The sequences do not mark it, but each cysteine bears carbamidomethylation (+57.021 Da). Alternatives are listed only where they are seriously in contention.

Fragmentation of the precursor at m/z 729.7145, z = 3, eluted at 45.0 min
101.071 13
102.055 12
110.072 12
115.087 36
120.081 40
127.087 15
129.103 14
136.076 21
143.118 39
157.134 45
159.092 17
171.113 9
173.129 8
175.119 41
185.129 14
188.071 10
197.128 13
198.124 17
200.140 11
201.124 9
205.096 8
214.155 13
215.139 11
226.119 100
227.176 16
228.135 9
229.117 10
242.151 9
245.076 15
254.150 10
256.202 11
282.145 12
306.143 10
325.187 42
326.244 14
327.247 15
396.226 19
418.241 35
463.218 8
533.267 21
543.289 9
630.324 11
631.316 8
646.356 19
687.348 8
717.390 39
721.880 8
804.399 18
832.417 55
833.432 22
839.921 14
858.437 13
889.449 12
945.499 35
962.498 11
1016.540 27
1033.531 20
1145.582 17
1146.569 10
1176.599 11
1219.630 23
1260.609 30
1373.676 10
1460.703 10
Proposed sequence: AIPQVAFSLDEALDALDKDR
ID confidence: near certain
Not ruled out: none
Modifications: none | Calculated monoisotopic mass: 2186.1219 Da | Matched intensity: 67% | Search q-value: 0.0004 | Protein: Glutamine synthetase (glnA, A0A291ILR8) | Location: 407-426 | Order taken from the database: A1-I2, P3-Q4, F7-S8, K18-D19
Labelled peaks: 101.071 immonium Q | 102.055 immonium E | 120.081 immonium F | 143.118 int(VA-CO) | 157.134 a2 | 171.113 int(VA) | 173.129 int(SL-CO) | 175.119 y1 | 185.129 b2 | 198.124 int(PQ-CO) | 200.140 int(QV-CO) | 201.124 int(SL) | 226.119 int(PQ) | 228.135 int(QV) | 229.117 int(LD) | 245.076 int(DE) | 306.143 int(AFS) | 325.187 int(PQV) | 396.226 int(PQVA) | 418.241 y3 | 463.218 int(FSLD) | 533.267 y4 | 543.289 int(PQVAF) | 630.324 int(PQVAFS) | 646.356 y5 | 687.348 y12(2+) | 717.390 y6 | 804.399 y14(2+) | 832.417 y7 | 839.921 y15(2+) | 889.449 y16(2+) | 945.499 y8 | 1016.540 y9 | 1145.582 y10 | 1260.609 y11

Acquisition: The sample was taken from Methylomonas sp. Experimental condition: strain: DH-1; material: cells; medium: nitrate mineral salts medium with 20% methane. Protein digestion was performed with trypsin. Setup: Q Exactive Plus, HCD.